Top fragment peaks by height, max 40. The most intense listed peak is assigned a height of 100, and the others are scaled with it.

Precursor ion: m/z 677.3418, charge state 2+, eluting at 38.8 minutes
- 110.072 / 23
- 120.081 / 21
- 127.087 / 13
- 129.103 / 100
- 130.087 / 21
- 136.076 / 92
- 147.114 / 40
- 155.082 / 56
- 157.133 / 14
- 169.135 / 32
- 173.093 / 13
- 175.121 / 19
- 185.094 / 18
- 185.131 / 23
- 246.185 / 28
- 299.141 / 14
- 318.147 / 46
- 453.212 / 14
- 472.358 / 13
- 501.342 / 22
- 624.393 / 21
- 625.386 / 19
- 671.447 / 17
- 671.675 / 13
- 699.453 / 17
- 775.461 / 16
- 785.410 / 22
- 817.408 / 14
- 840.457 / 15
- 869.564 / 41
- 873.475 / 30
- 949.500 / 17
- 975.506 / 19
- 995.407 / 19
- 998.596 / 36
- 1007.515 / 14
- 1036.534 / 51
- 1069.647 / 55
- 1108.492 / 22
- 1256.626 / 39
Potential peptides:
* PGYYNDDGLIVK - 99%
Calculated mass: 1352.6612 Da
Matched intensity: 51%
Cleavages seen: 8 of 11
Protein's organism: Acididesulfobacillus acetoxydans
Identified fragments: {"147.114": "y1+", "246.185": "y2+", "472.358": "y4+", "873.475": "y8+", "1036.534": "y9+", "1256.626": "y11+", "155.082": "b2+", "318.147": "b3+", "995.407": "b9+", "1108.492": "b10+", "129.103": "y1-H2O+", "130.087": "y1-NH3+", "127.087": "a2+", "136.076": "imm. Y"}

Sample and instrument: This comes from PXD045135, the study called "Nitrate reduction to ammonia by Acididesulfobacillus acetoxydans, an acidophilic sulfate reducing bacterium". Source species: Acididesulfobacillus acetoxydans. Cleavage enzyme: trypsin. Fragmentation: HCD; instrument: Orbitrap Exploris 480.